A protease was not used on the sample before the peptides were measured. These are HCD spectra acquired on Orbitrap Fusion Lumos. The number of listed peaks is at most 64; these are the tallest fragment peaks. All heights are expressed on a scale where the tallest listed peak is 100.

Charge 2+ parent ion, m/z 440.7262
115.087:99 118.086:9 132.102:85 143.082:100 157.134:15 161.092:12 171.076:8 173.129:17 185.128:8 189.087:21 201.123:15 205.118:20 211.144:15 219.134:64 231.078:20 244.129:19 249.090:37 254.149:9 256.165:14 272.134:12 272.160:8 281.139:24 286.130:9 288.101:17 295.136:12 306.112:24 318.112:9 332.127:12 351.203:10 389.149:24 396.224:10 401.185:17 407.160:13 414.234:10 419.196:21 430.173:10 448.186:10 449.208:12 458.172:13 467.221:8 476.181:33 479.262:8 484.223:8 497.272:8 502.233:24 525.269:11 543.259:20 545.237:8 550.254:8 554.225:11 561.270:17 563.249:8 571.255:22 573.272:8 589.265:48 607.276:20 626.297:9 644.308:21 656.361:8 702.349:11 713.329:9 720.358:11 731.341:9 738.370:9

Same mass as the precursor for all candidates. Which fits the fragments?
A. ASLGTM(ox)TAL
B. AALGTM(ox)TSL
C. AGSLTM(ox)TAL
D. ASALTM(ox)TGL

AALGTM(ox)TSL, candidate B. Looking at matched b and y ions, we get 2 for A, 8 for B, 1 for C and 1 for D.

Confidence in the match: confident
What each peak is: a(2) at 115.087 | y(1) at 132.102 | b(2) at 143.082 | int AL-CO at 157.134 | int TS-CO at 161.092 | int TS-H2O at 171.076 | int AL at 185.128 | int TS at 189.087 | y(2)-H2O at 201.123 | y(2) at 219.134 | int TM(ox)-H2O at 231.078 | int TM(ox) at 249.090 | int LGT-H2O at 254.149 | b(3) at 256.165 | int LGT at 272.160 | int GTM(ox)-H2O at 288.101 | int GTM(ox) at 306.112 | b(5)-H2O at 396.224 | int GTM(ox)T at 407.160 | b(5) at 414.234 | int LGTM(ox) at 419.196 | y(4)-H2O at 449.208 | y(4) at 467.221 | b(6)-CH4SO at 497.272 | b(6)-H2O at 543.259 | y(5)-H2O at 550.254 | b(6) at 561.270 | y(6)-H2O at 607.276 | b(7)-H2O at 644.308 | y(7)-H2O at 720.358 | b(8)-H2O at 731.341 | y(7) at 738.370